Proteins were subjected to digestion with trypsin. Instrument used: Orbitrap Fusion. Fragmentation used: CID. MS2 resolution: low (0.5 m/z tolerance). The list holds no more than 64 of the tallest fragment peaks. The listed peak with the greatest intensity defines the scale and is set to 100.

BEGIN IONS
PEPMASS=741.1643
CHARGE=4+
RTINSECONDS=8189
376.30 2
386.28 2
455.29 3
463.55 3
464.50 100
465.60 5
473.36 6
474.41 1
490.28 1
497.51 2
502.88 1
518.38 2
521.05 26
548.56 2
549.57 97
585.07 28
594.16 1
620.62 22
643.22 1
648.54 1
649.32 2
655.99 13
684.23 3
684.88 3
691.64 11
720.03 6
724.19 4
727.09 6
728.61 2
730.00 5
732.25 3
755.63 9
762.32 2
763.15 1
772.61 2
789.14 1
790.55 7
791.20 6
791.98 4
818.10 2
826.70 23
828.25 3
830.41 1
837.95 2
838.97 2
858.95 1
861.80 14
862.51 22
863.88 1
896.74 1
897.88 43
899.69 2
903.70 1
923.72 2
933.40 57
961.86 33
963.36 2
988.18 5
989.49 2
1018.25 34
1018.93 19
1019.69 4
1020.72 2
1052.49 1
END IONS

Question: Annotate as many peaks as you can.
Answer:
* 473.36 = y2 +PK(tmt)
* 464.50 = y4++ +PK(tmt)
* 521.05 = y5++ +I
* 549.57 = y6++ +G
* 585.07 = y7++ +A
* 620.62 = y8++ +A
* 655.99 = y9++ +A
* 691.64 = y10++ +A
* 727.09 = y11++ +A
* 720.03 = b11++
* 755.63 = b12++ +A
* 826.70 = b14++ +AA
* 861.80 = b15++ +A
* 933.40 = b17++ +AA
* 961.86 = b18++ +G
* 1018.25 = b19++ +I
* 455.29 = y2-H2O
* 897.88 = b16++ or y15++
* 474.41 = y2 isotope

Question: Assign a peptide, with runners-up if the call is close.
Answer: (tmt)-QSDFMTIDEAAAAAAAAGIPK(tmt)PK(tmt)
How sure: 99%

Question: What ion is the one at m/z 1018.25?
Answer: The peak at m/z 1018.25 is assigned to b19++, which represents the first 19 residues (QSDFMTIDEAAAAAAAAGI), charge 2+.